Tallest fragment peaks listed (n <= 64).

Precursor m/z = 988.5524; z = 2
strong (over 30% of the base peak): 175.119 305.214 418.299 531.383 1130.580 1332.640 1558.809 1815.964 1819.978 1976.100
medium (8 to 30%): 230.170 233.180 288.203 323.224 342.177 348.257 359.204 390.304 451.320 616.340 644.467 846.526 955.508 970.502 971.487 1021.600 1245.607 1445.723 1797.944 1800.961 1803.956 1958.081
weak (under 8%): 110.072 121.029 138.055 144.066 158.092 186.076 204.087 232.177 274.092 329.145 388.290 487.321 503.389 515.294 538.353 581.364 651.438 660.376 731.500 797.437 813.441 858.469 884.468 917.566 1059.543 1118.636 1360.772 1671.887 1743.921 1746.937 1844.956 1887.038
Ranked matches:
#1 [+304.2071]-IYSESAPSWLSK[+304.2071], high
PTMs: a TMTpro tag on the N-terminus and a TMTpro tag on K12; Monoisotopic mass: 1975.0912 Da; Share of listed intensity explained: 28%; Cleavages seen: 8 of 11; Source protein: Golgi-associated kinase 1B (GASK1B, Q6UWH4)
Annotation: intact tag = 305.214; a(1) = 390.304; b(1) = 418.299; y(1) = 451.320; y(2) = 538.353; b(2) = 581.364; y(3) = 651.438; b(4) = 797.437; b(5) = 884.468; b(6) = 955.508; y(6) = 1021.600; y(11) = 1558.809; parent = 1976.100

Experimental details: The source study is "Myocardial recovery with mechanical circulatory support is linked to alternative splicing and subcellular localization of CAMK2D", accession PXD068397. Sample origin: Homo sapiens. Proteolysis: trypsin. Instrument used: Q Exactive HF-X. Peaks come from MaxQuant's processed lists, in which most multiply charged fragments are given as 1+.